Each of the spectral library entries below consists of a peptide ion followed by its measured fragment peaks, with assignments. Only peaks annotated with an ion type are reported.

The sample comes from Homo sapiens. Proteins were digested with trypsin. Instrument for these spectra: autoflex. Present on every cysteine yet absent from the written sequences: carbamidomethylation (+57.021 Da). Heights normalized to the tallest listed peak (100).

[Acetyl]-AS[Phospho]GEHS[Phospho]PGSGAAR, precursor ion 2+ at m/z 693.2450
* 240.094   2 (b3-H3PO4)
* 460.191   11 (y9^2+)
* 461.249   3 (y5)
* 587.733   2 (y12-H3PO4^2+)
* 615.311   7 (y7)
* 636.721   2 (y12^2+)
* 644.257   100 (precursor-H3PO4^2+)
* 673.198   5 (b6-H3PO4)
* 684.340   2 (y8-H3PO4)
* 782.313   2 (y8)
* 821.394   2 (y9-H3PO4)
* 950.441   2 (y10-H3PO4)
Assignment confidence: 99%

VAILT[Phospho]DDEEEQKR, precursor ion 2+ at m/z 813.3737
* 284.194   22 (b3)
* 303.213   8 (y2)
* 431.267   7 (y3)
* 480.315   7 (b5-H3PO4)
* 524.732   5 (y8^2+)
* 560.316   13 (y4)
* 566.244   13 (y9-H3PO4^2+)
* 595.351   3 (b6-H3PO4)
* 622.790   48 (y10-H3PO4^2+)
* 671.775   10 (y10^2+)
* 679.329   49 (y11-H3PO4^2+)
* 689.351   10 (y5)
* 693.317   11 (b6)
* 710.363   5 (b7-H3PO4)
* 714.848   31 (y12-H3PO4^2+)
* 728.317   20 (y11^2+)
* 763.837   12 (y12^2+)
* 764.336   14 (y12^2+ isotope)
* 764.383   100 (precursor-H3PO4^2+)
* 800.384   3 (y6-H2O)
* 804.368   4 (precursor-H2O^2+)
* 818.392   23 (y6)
* 916.391   2 (y7-NH3)
* 933.424   34 (y7)
* 1030.430   3 (y8-H2O)
* 1048.452   22 (y8)
* 1131.487   45 (y9-H3PO4)
* 1229.467   6 (y9)
* 1244.575   27 (y10-H3PO4)
* 1357.661   4 (y11-H3PO4)
Assignment confidence: 99%